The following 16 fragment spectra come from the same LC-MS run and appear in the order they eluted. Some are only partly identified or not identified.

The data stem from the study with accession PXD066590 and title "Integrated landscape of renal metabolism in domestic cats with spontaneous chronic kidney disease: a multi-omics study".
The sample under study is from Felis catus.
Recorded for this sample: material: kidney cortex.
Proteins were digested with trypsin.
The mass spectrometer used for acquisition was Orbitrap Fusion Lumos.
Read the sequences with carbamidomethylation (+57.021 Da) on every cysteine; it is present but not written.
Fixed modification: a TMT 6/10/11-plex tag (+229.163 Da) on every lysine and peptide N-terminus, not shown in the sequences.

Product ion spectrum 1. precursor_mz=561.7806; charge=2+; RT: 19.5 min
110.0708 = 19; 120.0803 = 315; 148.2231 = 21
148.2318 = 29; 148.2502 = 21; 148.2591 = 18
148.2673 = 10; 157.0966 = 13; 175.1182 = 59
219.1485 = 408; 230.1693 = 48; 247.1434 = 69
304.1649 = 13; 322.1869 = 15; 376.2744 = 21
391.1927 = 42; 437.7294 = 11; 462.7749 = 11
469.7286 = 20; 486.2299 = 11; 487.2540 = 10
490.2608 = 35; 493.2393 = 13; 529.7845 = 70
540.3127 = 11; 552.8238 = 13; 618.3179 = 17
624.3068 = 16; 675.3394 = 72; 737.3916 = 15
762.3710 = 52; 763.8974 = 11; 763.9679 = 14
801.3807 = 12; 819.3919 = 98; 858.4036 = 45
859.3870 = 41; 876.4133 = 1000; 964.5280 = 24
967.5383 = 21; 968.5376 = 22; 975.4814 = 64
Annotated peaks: -
Candidate: none found

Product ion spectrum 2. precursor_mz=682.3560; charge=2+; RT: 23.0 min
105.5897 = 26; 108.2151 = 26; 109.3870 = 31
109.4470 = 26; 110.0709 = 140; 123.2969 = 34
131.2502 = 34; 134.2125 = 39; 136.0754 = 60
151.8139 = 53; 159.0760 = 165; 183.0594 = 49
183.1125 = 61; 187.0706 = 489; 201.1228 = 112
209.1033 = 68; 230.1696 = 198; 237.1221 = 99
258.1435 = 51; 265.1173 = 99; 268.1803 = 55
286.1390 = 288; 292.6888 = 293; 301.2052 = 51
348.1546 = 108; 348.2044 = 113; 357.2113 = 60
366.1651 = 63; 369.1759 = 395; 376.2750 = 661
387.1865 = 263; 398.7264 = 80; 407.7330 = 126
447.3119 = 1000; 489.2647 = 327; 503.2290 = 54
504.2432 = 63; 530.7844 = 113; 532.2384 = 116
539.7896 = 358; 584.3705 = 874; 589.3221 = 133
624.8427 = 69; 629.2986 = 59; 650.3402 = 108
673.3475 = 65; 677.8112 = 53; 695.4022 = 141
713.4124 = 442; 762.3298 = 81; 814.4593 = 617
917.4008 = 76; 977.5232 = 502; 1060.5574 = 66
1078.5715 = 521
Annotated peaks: -
Candidate: none found

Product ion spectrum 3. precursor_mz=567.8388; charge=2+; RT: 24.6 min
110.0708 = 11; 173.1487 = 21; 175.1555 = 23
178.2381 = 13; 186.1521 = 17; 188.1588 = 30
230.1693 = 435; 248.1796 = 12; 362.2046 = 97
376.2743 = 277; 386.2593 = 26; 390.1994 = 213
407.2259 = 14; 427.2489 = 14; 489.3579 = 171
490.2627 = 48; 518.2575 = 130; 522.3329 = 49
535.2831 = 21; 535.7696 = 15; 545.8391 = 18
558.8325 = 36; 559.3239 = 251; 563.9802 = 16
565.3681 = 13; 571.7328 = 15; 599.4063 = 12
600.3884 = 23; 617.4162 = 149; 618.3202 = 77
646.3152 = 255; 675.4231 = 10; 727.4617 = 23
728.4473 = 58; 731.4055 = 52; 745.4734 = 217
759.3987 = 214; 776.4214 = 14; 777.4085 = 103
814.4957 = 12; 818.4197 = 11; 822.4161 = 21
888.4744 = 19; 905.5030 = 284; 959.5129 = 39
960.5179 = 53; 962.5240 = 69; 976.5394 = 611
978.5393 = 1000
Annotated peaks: -
Candidate: unidentified

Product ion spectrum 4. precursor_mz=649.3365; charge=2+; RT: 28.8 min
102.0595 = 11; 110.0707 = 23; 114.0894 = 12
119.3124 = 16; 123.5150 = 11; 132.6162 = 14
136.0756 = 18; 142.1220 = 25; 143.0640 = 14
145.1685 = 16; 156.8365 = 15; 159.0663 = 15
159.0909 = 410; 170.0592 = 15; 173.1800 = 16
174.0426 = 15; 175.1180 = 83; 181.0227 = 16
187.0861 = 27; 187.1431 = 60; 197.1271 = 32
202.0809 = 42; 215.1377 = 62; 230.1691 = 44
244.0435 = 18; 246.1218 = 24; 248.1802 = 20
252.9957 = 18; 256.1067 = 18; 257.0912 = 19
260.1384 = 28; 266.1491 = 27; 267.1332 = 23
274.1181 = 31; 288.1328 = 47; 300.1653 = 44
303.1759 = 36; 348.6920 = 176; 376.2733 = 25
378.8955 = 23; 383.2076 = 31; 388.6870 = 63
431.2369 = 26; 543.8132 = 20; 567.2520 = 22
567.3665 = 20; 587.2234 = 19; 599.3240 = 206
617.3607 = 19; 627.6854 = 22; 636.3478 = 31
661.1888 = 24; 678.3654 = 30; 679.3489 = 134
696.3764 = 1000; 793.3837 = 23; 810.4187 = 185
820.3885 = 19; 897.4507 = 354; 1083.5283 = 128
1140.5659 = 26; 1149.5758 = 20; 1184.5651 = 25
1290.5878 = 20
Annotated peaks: -
Candidate: unassigned

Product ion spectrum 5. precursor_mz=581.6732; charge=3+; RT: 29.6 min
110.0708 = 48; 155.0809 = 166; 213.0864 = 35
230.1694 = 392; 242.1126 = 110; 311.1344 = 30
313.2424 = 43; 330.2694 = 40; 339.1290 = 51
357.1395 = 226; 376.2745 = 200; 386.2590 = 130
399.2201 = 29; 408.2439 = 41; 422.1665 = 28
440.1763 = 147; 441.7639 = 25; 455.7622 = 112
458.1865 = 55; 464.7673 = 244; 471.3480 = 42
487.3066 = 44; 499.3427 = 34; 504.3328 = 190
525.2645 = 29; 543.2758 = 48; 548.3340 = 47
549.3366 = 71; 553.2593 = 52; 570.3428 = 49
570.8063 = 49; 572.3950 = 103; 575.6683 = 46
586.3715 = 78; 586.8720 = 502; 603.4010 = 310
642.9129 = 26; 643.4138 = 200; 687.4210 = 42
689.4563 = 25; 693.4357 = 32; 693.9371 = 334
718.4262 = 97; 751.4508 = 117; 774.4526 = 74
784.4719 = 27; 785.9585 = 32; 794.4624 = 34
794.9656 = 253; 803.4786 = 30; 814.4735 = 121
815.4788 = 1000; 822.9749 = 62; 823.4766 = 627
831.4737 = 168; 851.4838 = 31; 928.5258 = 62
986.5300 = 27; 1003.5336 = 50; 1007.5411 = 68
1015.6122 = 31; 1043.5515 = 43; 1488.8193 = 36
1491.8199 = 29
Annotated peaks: -
Candidate: not identified

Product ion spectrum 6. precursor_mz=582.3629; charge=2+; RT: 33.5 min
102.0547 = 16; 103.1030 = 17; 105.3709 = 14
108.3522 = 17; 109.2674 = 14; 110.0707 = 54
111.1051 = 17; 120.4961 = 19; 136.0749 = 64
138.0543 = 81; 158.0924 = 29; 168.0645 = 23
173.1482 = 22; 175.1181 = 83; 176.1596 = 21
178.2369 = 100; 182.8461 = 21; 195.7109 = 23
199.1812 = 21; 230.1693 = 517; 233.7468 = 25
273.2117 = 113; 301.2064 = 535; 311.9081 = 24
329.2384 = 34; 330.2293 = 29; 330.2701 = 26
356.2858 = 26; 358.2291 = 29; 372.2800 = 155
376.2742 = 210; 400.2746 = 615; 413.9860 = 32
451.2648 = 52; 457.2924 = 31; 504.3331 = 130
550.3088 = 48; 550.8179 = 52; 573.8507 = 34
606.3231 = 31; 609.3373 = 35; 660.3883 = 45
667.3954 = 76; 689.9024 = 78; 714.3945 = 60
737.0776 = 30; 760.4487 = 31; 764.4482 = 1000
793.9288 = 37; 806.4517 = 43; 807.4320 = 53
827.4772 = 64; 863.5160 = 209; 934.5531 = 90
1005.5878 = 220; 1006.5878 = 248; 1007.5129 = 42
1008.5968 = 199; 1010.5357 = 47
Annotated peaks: -
Candidate: no peptide assigned

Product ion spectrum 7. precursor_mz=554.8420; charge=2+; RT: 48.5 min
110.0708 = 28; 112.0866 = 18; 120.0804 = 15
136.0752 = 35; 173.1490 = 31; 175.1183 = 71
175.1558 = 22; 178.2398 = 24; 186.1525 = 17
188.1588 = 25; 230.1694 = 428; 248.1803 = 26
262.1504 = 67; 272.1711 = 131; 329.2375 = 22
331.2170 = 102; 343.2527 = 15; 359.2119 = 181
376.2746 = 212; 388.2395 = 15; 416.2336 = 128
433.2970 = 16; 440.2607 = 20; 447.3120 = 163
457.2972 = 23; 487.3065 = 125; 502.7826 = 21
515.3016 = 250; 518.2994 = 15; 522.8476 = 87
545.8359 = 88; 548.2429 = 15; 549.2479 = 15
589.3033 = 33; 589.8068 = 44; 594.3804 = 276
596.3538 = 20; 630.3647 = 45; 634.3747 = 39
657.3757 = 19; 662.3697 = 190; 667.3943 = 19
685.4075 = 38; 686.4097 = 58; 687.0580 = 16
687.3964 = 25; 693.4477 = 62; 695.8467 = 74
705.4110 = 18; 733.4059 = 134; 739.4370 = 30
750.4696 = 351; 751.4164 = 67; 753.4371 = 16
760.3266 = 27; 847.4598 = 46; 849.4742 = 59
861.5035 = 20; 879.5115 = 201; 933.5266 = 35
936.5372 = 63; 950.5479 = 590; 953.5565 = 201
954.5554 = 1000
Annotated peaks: -
Candidate: not identified

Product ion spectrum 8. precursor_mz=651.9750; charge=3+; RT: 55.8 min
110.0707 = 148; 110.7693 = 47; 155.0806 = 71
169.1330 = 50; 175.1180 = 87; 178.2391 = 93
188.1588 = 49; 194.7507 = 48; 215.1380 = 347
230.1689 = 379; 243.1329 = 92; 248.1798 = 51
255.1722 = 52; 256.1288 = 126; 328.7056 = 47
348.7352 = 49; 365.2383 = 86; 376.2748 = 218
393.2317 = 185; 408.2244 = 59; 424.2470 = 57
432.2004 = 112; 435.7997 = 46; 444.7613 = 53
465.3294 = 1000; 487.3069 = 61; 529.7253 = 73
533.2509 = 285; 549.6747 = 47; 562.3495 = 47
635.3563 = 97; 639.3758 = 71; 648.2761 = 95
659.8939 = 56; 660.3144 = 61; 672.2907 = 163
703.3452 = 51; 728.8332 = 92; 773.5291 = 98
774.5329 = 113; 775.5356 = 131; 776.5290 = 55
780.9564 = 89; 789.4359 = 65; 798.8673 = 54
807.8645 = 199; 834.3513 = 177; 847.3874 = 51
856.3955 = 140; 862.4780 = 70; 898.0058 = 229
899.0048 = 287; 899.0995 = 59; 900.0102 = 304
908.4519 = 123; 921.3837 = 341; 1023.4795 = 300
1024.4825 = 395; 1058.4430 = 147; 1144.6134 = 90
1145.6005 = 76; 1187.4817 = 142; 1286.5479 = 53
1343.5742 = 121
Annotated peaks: -
Candidate: none found

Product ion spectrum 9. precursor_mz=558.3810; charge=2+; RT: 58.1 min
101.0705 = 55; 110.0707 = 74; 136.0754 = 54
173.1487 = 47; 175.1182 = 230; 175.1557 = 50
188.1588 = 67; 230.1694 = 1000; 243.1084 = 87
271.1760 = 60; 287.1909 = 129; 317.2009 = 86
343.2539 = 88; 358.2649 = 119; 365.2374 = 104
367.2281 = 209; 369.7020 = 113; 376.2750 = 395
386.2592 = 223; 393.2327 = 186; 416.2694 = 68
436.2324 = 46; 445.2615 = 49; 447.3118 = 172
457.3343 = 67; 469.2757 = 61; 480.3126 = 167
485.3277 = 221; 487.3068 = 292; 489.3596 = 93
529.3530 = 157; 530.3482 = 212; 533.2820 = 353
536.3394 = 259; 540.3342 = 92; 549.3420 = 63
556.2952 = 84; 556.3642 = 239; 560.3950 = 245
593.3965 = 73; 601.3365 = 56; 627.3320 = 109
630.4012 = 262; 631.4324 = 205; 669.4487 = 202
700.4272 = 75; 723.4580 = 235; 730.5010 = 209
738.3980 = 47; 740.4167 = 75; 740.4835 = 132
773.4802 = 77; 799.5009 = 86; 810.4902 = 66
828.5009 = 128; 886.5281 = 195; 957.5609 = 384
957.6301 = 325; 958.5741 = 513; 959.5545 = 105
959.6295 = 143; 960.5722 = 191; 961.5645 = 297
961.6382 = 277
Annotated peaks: y1 +K (376.28), y2 +A (447.31), y3 +L (560.40), y4 +A (631.43), y5 +V (730.50), b1 +G (287.19), b2 +V (386.26), b3 +V (485.33), b4 +A (556.36), b5 +L (669.45), b6 +A (740.48), a2 (358.26), a3 (457.33), tag ion (230.17)
Candidate: GVVALAK
Conf.: 0.90
Other possibilities: none
Mass error: -0.5 ppm
Cleavages seen: 6 of 6

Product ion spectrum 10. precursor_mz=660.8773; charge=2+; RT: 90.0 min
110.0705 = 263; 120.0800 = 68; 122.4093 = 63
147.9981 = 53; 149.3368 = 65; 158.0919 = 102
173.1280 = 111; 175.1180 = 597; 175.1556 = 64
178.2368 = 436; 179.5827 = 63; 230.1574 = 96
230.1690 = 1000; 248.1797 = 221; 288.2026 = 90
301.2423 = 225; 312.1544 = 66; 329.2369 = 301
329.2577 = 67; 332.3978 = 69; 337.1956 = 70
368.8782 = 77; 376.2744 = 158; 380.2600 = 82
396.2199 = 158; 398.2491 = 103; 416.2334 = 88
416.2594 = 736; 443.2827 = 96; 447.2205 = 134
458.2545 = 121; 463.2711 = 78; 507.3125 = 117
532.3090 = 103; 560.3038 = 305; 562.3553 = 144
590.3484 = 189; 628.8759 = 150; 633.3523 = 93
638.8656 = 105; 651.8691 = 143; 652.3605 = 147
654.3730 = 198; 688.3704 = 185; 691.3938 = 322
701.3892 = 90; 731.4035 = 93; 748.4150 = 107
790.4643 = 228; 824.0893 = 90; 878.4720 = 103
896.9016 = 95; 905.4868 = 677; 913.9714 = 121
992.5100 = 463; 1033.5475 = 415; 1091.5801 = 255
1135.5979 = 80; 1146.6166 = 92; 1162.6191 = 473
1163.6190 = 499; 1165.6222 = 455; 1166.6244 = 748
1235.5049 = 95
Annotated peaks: -
Candidate: no reliable match

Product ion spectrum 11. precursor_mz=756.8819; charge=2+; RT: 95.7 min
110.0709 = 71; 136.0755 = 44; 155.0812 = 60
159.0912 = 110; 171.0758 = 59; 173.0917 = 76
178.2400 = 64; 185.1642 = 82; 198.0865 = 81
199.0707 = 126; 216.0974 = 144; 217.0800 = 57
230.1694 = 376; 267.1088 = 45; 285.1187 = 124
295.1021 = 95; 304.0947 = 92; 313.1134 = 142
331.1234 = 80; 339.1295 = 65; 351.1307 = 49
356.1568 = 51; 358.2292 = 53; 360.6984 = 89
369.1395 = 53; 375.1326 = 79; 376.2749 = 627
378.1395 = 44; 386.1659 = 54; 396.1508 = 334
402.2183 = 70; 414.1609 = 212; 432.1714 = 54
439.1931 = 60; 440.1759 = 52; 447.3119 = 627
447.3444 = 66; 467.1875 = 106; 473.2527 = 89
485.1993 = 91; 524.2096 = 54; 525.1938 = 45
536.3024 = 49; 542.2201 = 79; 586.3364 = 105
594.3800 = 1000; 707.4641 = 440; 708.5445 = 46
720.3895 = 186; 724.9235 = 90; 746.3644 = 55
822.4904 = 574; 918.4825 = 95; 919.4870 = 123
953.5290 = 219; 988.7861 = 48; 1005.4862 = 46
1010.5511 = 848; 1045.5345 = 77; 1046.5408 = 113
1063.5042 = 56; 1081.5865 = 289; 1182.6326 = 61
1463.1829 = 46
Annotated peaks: -
Candidate: no confident match

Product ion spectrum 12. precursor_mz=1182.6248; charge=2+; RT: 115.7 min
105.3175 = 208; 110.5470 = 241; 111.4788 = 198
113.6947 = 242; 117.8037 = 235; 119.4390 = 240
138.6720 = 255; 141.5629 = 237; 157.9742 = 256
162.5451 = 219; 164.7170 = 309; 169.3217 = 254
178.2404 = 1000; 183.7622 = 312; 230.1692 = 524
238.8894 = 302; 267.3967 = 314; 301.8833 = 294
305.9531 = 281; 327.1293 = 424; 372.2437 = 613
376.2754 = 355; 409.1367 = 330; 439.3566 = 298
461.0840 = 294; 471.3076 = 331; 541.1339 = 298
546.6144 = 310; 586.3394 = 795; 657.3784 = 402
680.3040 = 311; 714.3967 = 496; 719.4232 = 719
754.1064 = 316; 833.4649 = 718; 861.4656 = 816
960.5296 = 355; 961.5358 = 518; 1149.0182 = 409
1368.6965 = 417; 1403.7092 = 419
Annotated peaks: -
Candidate: unknown

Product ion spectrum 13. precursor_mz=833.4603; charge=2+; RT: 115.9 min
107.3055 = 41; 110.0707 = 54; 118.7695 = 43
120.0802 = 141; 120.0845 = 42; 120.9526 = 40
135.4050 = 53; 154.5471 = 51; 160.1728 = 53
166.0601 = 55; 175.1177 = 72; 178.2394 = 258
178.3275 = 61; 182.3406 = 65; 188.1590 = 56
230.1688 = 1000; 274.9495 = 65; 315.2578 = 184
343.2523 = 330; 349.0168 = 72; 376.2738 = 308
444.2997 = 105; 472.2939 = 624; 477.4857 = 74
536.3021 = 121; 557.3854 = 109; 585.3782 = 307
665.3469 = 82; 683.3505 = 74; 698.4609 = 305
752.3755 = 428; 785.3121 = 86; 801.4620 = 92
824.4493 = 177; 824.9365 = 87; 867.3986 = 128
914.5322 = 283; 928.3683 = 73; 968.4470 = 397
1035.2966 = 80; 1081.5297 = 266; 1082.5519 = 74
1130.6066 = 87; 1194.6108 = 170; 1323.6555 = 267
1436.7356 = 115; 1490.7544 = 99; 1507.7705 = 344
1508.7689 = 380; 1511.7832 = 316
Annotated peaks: -
Candidate: no reliable match

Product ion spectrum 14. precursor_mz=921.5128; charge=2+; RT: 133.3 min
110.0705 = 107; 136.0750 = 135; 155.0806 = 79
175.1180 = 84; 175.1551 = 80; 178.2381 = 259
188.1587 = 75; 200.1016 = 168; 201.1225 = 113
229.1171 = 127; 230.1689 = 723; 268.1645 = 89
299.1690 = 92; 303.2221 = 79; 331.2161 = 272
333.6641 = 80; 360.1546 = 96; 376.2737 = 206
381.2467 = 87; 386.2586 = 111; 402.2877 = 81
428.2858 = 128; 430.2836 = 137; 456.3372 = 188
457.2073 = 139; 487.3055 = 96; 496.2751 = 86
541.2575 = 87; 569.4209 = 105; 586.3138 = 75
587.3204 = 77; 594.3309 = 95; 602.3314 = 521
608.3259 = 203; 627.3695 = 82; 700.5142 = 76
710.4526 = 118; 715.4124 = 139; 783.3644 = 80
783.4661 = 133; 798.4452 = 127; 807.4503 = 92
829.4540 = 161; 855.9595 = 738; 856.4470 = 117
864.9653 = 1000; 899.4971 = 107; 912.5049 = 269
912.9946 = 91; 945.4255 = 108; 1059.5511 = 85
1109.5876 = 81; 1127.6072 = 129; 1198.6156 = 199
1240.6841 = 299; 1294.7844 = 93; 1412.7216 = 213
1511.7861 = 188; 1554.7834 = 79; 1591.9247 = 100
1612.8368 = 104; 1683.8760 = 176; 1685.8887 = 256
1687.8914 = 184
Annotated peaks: -
Candidate: no confident match

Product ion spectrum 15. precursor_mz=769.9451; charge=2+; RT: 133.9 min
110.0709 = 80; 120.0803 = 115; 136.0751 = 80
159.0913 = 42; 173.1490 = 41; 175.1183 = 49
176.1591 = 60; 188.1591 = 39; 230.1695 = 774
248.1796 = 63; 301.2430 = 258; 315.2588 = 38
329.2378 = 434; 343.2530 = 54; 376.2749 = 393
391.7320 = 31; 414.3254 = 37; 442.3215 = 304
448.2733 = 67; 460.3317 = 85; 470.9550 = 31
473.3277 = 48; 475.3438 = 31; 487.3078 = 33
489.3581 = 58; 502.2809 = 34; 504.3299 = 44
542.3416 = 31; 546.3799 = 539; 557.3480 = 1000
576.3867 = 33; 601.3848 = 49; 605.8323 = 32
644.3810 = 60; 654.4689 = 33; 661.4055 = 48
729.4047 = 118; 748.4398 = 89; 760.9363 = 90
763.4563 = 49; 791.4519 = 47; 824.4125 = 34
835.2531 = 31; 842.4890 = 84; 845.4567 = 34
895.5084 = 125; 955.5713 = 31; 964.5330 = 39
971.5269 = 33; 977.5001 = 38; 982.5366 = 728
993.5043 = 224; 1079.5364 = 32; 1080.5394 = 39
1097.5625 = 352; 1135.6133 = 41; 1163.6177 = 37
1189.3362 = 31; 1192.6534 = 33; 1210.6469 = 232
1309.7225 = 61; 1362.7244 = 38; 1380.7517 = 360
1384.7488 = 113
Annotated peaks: -
Candidate: unknown

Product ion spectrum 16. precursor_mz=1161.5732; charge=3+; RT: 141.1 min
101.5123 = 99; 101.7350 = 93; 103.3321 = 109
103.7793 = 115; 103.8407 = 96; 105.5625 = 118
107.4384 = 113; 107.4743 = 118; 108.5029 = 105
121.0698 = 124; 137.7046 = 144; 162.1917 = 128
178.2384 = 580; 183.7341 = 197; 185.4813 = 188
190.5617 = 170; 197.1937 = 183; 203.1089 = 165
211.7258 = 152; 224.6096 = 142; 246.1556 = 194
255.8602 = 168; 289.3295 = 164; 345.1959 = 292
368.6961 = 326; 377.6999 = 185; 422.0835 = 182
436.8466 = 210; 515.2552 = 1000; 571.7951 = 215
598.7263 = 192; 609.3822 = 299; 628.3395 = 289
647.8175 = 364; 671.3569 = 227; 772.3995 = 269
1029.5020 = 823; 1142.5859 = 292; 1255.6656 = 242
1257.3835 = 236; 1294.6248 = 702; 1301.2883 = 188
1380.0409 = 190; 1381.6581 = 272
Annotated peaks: -
Candidate: no confident match